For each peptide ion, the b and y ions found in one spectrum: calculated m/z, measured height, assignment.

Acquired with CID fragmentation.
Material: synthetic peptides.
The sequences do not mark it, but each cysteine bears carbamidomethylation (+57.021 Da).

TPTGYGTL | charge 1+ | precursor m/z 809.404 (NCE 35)
<290.17, 4> (y3)
<300.16, 9> (b3)
<357.18, 18> (b4)
<453.23, 9> (y4)
<510.26, 20> (y5)
<520.24, 100> (b5)
<577.26, 40> (b6)
<611.30, 56> (y6)
<678.31, 82> (b7)
<708.36, 42> (y7)

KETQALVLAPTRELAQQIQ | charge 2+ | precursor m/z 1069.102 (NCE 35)
<543.80, 1> (y9(2+))
<558.29, 1> (b5)
<671.37, 5> (b6)
<770.44, 10> (b7)
<775.95, 1> (b14(2+))
<811.47, 3> (b15(2+))
<875.50, 9> (b16(2+))
<883.52, 15> (b8)
<890.01, 2> (y16(2+))
<939.53, 34> (b17(2+))
<940.53, 7> (y17(2+))
<954.56, 21> (b9)
<985.54, 2> (y8)
<996.07, 100> (b18(2+))
<1005.05, 2> (y18(2+))
<1051.61, 7> (b10)
<1086.59, 1> (y9)
<1183.64, 43> (y10)
<1254.68, 27> (y11)
<1308.76, 1> (b12)
<1367.76, 21> (y12)
<1437.81, 3> (b13)
<1466.83, 10> (y13)
<1550.89, 7> (b14)
<1579.92, 4> (y14)
<1621.93, 7> (b15)
<1650.95, 2> (y15)
<1749.99, 5> (b16)

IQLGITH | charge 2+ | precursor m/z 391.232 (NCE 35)
<156.08, 2> (y1)
<214.12, 2> (y4(2+))
<242.15, 59> (b2)
<257.12, 3> (y2)
<334.69, 5> (y6(2+))
<355.23, 17> (b3)
<370.21, 1> (y3)
<412.26, 1> (b4)
<427.23, 26> (y4)
<525.34, 2> (b5)
<540.31, 100> (y5)
<626.39, 1> (b6)
<668.37, 4> (y6)

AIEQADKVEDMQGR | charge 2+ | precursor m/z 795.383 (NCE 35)
<232.14, 3> (y2)
<314.17, 3> (b3)
<360.20, 6> (y3)
<442.23, 6> (b4)
<481.74, 3> (y8(2+))
<491.24, 100> (y4)
<492.75, 19> (b9(2+))
<513.27, 12> (b5)
<539.25, 3> (y9(2+))
<574.77, 4> (y10(2+))
<606.27, 33> (y5)
<628.29, 15> (b6)
<638.80, 25> (y11(2+))
<679.82, 2> (b12(2+))
<703.32, 41> (y12(2+))
<708.33, 2> (b13(2+))
<735.31, 72> (y6)
<756.39, 11> (b7)
<759.86, 8> (y13(2+))
<834.38, 62> (y7)
<855.46, 27> (b8)
<962.47, 66> (y8)
<984.50, 12> (b9)
<1077.50, 56> (y9)
<1099.53, 61> (b10)
<1148.54, 35> (y10)
<1230.57, 5> (b11)
<1276.59, 7> (y11)
<1358.63, 5> (b12)
<1405.64, 6> (y12)
<1415.65, 2> (b13)

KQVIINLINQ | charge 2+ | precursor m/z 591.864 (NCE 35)
<261.12, 40> (y2)
<356.23, 7> (b3)
<374.20, 12> (y3)
<405.27, 5> (b7(2+))
<461.81, 7> (b8(2+))
<469.31, 26> (b4)
<487.29, 10> (y4)
<518.83, 7> (b9(2+))
<582.40, 59> (b5)
<601.33, 15> (y5)
<696.44, 13> (b6)
<714.41, 22> (y6)
<809.52, 29> (b7)
<827.50, 8> (y7)
<922.61, 100> (b8)
<926.57, 2> (y8)
<1036.65, 28> (b9)
<1054.63, 1> (y9)

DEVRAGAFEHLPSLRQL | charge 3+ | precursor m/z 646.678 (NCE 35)
<357.22, 4> (y6(2+))
<413.76, 2> (y7(2+))
<482.29, 3> (y8(2+))
<529.35, 1> (y4)
<556.76, 61> (b10(2+))
<571.28, 2> (b5)
<613.30, 43> (b11(2+))
<616.38, 3> (y5)
<628.30, 9> (b6)
<699.34, 2> (b7)
<713.43, 100> (y6)
<826.51, 9> (y7)
<839.94, 2> (b15(2+))
<846.41, 3> (b8)
<847.48, 2> (y15(2+))
<963.57, 1> (y8)
<975.45, 14> (b9)
<1112.51, 3> (b10)

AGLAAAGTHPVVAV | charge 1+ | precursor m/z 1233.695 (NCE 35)
<455.26, 2> (b6)
<484.31, 6> (y5)
<613.33, 3> (b8)
<621.37, 9> (y6)
<722.42, 23> (y7)
<750.39, 90> (b9)
<779.44, 12> (y8)
<847.44, 6> (b10)
<850.48, 10> (y9)
<921.52, 8> (y10)
<946.51, 44> (b11)
<992.55, 5> (y11)
<1045.58, 100> (b12)
<1105.64, 3> (y12)
<1116.62, 92> (b13)
<1162.66, 1> (y13)

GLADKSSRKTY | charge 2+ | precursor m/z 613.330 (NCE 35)
<182.08, 5> (y1)
<242.15, 21> (b3)
<283.13, 32> (y2)
<357.18, 21> (b4)
<371.20, 11> (y6(2+))
<411.22, 26> (y3)
<435.25, 68> (y7(2+))
<472.27, 74> (b9(2+))
<492.76, 26> (y8(2+))
<522.79, 89> (b10(2+))
<528.28, 68> (y9(2+))
<567.32, 5> (y4)
<572.30, 11> (b6)
<584.82, 11> (y10(2+))
<654.36, 26> (y5)
<741.39, 100> (y6)
<815.44, 16> (b8)
<869.48, 42> (y7)
<943.53, 32> (b9)
<984.51, 16> (y8)
<1055.55, 11> (y9)

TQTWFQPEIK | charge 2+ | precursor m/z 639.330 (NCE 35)
<230.11, 22> (b2)
<260.20, 5> (y2)
<331.16, 9> (b3)
<486.29, 56> (y4)
<517.24, 7> (b4)
<524.78, 4> (y8(2+))
<588.81, 4> (y9(2+))
<614.35, 20> (y5)
<664.31, 7> (b5)
<761.42, 49> (y6)
<792.37, 22> (b6)
<947.50, 42> (y7)
<1018.46, 4> (b8)
<1048.55, 100> (y8)
<1131.55, 11> (b9)

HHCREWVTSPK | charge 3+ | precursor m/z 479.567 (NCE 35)
<147.11, 2> (y1)
<244.17, 9> (y2)
<275.13, 14> (b2)
<296.13, 2> (b4(2+))
<331.20, 2> (y3)
<360.65, 4> (b5(2+))
<432.25, 5> (y4)
<453.69, 8> (b6(2+))
<501.77, 2> (y8(2+))
<503.23, 11> (b7(2+))
<531.31, 5> (y5)
<553.75, 6> (b8(2+))
<581.79, 65> (y9(2+))
<597.27, 34> (b9(2+))
<645.79, 5> (b10(2+))
<650.32, 100> (y10(2+))
<717.39, 3> (y6)
<846.44, 1> (y7)